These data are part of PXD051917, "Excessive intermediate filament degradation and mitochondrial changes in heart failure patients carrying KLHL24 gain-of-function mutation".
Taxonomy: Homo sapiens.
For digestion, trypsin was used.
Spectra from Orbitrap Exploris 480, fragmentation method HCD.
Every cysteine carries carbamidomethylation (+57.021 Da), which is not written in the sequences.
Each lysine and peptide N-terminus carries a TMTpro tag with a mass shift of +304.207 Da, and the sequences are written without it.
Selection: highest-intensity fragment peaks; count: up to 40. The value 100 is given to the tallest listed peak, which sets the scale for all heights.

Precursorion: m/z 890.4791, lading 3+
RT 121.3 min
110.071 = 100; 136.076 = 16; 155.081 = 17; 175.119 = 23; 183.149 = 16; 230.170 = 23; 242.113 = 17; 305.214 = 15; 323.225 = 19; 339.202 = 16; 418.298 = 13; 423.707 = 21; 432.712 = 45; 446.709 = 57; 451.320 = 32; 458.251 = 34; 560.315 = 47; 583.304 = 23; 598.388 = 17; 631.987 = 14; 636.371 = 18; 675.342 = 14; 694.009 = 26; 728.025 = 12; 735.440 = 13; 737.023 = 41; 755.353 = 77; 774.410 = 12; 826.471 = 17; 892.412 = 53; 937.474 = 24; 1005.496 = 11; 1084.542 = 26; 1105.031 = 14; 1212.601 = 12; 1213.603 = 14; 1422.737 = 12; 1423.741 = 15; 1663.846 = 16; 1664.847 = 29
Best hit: TVMVANVGPASYNVEETLTTLR
Estimated probability: 60%
Also possible: other - 40%
Matched peaks:
| m/z | ion |
|---|---|
| 136.076 | Y immonium |
| 175.119 | y1 |
| 305.214 | intact tag |
| 636.371 | b3 |
| 735.440 | b4 |